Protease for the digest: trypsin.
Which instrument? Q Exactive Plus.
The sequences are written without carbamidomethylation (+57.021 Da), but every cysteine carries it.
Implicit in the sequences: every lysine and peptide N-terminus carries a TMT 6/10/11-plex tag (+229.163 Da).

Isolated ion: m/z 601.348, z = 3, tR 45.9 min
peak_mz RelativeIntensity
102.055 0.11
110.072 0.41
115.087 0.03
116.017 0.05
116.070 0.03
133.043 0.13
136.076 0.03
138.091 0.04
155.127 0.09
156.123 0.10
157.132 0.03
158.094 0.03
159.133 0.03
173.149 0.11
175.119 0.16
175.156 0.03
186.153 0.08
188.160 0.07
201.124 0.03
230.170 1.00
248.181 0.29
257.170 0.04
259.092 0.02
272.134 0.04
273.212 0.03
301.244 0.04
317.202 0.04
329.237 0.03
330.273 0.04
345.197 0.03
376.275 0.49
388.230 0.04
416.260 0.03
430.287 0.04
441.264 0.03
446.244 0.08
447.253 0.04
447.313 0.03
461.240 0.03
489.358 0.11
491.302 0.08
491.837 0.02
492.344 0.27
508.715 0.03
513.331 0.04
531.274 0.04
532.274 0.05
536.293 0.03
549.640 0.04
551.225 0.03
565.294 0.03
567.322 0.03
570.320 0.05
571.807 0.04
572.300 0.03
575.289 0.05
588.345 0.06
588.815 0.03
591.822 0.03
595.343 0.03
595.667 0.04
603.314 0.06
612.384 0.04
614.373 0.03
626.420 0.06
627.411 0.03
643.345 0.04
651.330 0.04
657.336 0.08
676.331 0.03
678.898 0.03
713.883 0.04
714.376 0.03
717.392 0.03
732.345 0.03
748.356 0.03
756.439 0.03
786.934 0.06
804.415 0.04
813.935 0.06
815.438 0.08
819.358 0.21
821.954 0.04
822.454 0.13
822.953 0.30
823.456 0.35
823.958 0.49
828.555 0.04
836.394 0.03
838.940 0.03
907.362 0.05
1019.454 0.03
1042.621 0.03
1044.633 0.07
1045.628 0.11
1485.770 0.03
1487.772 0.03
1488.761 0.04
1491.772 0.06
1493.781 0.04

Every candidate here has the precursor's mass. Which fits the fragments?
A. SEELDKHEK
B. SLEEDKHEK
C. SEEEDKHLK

Candidate C: SEEEDKHLK.

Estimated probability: 99%
Assignments: {"immonium E": 102.06, "immonium H": 110.07, "intact tag": 230.17, "b1": 317.20, "y1": 376.28, "b2": 446.24, "y2": 489.36, "y4^2+": 492.34, "b3": 575.29, "b6^2+": 588.82, "p-H2O^3+": 595.34, "p-NH3^3+": 595.67, "y6^2+": 614.37, "y3": 626.42, "b7^2+": 657.34, "y7^2+": 678.90, "b8^2+": 713.88, "b5": 819.36}